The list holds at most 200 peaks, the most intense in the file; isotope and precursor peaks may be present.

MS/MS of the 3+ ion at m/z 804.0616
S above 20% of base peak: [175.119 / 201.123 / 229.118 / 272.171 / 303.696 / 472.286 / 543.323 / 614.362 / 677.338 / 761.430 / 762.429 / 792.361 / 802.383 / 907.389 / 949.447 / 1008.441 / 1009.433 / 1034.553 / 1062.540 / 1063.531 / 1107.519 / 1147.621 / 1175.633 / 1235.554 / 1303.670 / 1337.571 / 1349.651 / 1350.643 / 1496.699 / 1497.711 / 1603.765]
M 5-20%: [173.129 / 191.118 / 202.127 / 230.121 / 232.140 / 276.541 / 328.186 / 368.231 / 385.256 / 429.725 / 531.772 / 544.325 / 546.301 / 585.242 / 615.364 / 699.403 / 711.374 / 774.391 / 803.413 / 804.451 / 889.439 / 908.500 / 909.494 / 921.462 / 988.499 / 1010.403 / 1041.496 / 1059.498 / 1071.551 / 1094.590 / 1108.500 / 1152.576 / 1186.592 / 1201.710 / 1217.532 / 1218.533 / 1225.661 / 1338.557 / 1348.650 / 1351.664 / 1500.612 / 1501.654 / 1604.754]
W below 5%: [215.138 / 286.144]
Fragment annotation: 1008.441 is y(9), 1062.540 is b(9), 949.447 is b(8), 1107.519 is y(10), 1235.554 is y(11), 907.389 is y(8), 1175.633 is b(10), 175.119 is y(1), 1147.621 is a(10), 802.383 is b(7), 1303.670 is b(11), 677.338 is y(6), 792.361 is y(7), 921.462 is a(8), 1348.650 is y(12), 774.391 is a(7), 1218.533 is y(11)-NH3, 546.301 is y(5), 531.772 is b(9)++, 1217.532 is y(11)-H2O, 232.140 is y(2)
Proposed sequence: RGELVSC[+57.0215]FLIQVTDDMNSIGR
Match probability: 90%
Modified residues: carbamidomethylation on C7; Calculated mass: 2409.1781 Da; Share of listed intensity explained: 38%; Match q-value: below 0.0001; Protein: Ribonucleoside-diphosphate reductase (nrdE, A0AAX1K5T3); Residues: 166-186; Species: Streptococcus mutans

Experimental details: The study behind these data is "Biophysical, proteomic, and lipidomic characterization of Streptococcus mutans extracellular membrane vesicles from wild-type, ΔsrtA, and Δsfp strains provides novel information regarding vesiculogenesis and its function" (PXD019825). Material from Streptococcus mutans serotype C was analysed. The sample: material: cytoplasmic membrane; medium: Terleckyj defined medium; genotype: sfp deletion. Peptides were generated by digestion with trypsin. MS instrument: Q Exactive HF.